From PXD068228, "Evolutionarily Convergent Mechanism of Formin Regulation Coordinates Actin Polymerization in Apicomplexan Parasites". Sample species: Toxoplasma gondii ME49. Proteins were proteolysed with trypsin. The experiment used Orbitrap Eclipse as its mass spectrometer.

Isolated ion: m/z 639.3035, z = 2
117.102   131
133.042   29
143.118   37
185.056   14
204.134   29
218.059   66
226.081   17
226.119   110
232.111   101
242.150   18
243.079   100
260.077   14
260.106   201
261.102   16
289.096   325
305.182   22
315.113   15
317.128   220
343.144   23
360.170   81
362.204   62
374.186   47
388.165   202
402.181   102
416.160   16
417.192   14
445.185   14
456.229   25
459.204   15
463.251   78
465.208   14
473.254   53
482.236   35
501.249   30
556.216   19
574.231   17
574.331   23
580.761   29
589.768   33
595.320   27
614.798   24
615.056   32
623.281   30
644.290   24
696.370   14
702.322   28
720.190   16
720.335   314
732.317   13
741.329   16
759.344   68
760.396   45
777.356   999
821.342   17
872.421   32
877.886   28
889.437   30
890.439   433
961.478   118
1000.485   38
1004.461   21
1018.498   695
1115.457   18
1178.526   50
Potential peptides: {"VC(+57.02)GAIGPC(+57.02)TGTGK": "99%"}
Chemical formula: C51H88N16O18S2
Calculated monoisotopic mass: 1276.5904 Da
Mass error: +1.6 ppm
Explained intensity: 81%
Bond coverage: 11 of 12
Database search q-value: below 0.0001
Source protein: Protein transport protein SEC23 (TGME49_291680, A0A125YTJ1)
Protein positions: 433-445
Precursor neutral mass: 1276.592 Da
Fragment annotation:
133.042	immonium C(cam)
204.134	y2
218.059	internal-C(+57.02)G
232.111	a2
242.150	internal-GAI
260.106	b2
289.096	internal-C(+57.02)GA
305.182	y3
315.113	internal-GPC(+57.02)
317.128	b3
360.170	a4
362.204	y4
388.165	b4
402.181	internal-C(+57.02)GAI
416.160	internal-GPC(+57.02)T
463.251	y5
473.254	a5
501.249	b5
574.231	internal-PC(+57.02)TGTG
580.761	y12-H2O(2+)
589.768	y12(2+)
623.281	y6
702.322	y7-H2O
720.335	y7
759.344	y8-H2O
777.356	y8
890.439	y9
961.478	y10
1000.485	y11-H2O
1018.498	y11
1178.526	y12